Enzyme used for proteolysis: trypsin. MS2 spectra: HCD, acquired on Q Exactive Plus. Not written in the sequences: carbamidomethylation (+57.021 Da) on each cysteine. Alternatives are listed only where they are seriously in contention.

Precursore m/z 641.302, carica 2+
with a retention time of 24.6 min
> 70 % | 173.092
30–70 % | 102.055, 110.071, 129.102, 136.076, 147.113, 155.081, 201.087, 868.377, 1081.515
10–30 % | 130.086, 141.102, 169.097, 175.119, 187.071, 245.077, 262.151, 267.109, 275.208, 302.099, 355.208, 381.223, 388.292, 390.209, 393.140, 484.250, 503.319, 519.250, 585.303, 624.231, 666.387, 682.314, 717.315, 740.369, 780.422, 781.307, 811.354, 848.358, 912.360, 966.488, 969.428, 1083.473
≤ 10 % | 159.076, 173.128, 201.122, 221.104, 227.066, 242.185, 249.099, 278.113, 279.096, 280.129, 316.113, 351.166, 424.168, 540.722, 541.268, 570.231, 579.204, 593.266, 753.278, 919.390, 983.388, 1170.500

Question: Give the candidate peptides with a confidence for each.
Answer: AEDGENYDIKK
Confidence: 0.99

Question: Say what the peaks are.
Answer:
147.113	y1
275.208	y2
388.292	y3
503.319	y4
666.387	y5
780.422	y6
966.488	y8
1081.515	y9
201.087	b2
316.113	b3
129.102	y1-H2O
130.086	y1-NH3
173.092	a2
302.099	int(EDG)
393.140	int(NYD)
102.055	immonium E
136.076	immonium Y

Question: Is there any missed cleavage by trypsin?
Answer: Yes; the enzyme missed 1, after K10.

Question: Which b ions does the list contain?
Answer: b2 and b3.

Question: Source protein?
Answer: Tubulin-specific chaperone A (TBCA, O75347), residues 42 to 52.